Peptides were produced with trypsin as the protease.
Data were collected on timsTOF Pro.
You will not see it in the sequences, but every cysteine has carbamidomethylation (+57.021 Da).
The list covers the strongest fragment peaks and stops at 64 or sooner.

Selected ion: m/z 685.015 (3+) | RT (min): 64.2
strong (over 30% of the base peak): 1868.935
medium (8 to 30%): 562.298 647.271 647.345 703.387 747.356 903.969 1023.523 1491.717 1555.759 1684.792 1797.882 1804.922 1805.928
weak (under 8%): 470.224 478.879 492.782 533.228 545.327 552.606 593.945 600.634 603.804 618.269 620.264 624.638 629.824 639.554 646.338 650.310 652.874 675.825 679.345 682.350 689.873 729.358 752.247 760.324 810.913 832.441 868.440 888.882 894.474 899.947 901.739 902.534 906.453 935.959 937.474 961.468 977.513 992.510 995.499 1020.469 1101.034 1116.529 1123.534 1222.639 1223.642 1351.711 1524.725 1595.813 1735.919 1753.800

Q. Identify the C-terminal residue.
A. It is lysine (K).

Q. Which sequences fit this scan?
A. AIALEDM(+15.99)AVKYETGALDVK
P(correct): 99%

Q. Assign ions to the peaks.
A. 545.327 = y(5)+; 703.387 = y(7)+; 832.441 = y(8)+; 995.499 = y(9)+; 562.298 = y(10)++; 1222.639 = y(11)+; 647.345 = y(12)++; 1555.759 = y(14)+; 1684.792 = y(15)+; 1797.882 = y(16)+; 1868.935 = y(17)+; 675.825 = b(12)++; 1804.922 = y(17)-CH4SO+; 1491.717 = b(14)-NH3+; 679.345 = parent-NH3+++; 1223.642 = y(11)+ 13C; 1805.928 = y(17)-CH4SO+ 13C